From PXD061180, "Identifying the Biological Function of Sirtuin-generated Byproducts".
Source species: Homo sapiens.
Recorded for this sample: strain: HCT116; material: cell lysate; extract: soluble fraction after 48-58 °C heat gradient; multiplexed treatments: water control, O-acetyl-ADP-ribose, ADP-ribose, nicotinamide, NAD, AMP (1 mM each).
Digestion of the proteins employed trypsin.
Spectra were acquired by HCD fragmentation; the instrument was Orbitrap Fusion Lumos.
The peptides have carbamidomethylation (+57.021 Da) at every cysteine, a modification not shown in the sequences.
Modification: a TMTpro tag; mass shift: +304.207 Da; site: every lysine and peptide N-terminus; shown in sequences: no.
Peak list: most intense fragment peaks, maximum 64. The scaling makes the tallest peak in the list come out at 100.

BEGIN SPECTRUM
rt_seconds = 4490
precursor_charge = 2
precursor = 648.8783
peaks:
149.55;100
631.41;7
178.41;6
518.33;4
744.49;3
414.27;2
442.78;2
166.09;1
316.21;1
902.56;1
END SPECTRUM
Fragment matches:
166.09 → y1
518.33 → b2
631.41 → b3
744.49 → b4
902.56 → b6
Match: NVLLTGATGF
Match probability: 90%
PTMs: only the fixed ones
Chemical formula: C53[13C]7H98N12[15N]2O17
Theoretical neutral mass: 1295.7410 Da
Matched intensity: 13%
Bonds covered: 5 of 9
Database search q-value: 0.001
Protein: Fatty acyl-CoA reductase 1 (FAR1, Q8WVX9)
Taxon: Homo sapiens
Observed mass: 1295.742 Da
Peptide ends: one end was not made by the enzyme
Residues whose order the peaks leave open: N1-V2, T5-G6, A7-G9